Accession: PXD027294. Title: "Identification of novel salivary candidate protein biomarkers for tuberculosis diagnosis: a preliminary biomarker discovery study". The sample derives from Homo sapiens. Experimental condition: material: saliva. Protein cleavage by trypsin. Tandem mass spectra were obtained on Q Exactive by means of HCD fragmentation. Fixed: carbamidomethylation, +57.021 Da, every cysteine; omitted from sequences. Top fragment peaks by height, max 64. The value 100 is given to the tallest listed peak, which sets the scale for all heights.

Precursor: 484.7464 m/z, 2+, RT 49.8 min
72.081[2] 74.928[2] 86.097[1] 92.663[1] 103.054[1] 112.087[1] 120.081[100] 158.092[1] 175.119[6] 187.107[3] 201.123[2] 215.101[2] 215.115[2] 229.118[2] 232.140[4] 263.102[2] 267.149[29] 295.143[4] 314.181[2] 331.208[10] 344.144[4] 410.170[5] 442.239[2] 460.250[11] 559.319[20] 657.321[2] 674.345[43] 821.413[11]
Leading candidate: FFDVEVGR (secure, 99%)
Modified residues: none; Molecular formula: C45H65N11O13; Calculated monoisotopic mass: 967.4763 Da; Precursor mass error: +2.0 ppm; Measured neutral mass: 967.478 Da; Specificity: one end was not made by the enzyme
Assigned peaks:
- 72.081: immonium V
- 112.087: immonium R-NH3
- 120.081: immonium F
- 158.092: y1-NH3
- 175.119: y1
- 187.107: DV-CO internal
- 201.123: VE-CO internal
- 215.101: DV internal
- 215.115: y2-NH3
- 229.118: VE internal
- 232.140: y2
- 263.102: FD internal
- 267.149: a2
- 295.143: b2
- 314.181: y3-NH3
- 331.208: y3
- 344.144: DVE internal
- 410.170: b3
- 442.239: y4-H2O
- 460.250: y4
- 559.319: y5
- 657.321: y6-NH3
- 674.345: y6
- 821.413: y7